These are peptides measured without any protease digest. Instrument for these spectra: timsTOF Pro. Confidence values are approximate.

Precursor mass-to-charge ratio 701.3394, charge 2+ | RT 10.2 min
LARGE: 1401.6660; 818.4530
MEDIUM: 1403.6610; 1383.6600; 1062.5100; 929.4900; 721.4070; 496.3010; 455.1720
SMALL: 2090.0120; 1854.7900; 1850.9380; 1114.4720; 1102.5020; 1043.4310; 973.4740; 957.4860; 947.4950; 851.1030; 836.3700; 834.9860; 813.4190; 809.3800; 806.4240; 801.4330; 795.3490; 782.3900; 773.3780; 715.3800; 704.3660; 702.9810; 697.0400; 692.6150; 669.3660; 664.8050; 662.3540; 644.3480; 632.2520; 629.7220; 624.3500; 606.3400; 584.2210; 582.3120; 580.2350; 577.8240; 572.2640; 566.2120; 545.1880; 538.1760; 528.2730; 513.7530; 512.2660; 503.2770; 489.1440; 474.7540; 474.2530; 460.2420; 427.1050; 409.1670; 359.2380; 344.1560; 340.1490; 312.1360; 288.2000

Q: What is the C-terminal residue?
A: It is arginine (R).

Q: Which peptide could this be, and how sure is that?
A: (-17.03)-QEVDEPPQHALR (99%)

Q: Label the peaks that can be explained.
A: {"288.2000": "y2", "359.2380": "y3", "496.3010": "y4", "624.3500": "y5", "721.4070": "y6", "818.4530": "y7", "947.4950": "y8", "474.2530": "y8^2+", "1062.5100": "y9", "340.1490": "b3", "455.1720": "b4", "584.2210": "b5", "1043.4310": "b9", "1114.4720": "b10", "704.3660": "y6-NH3", "801.4330": "y7-NH3", "929.4900": "y8-H2O", "566.2120": "b5-H2O", "1401.6660": "precursor", "644.3480": "int. PPQHAL"}

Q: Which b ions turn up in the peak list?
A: b3, b4, b5, b9 and b10.

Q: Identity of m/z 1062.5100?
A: The ion observed at m/z 1062.5100 is y9. It represents the last 9 residues (DEPPQHALR), charge 1+.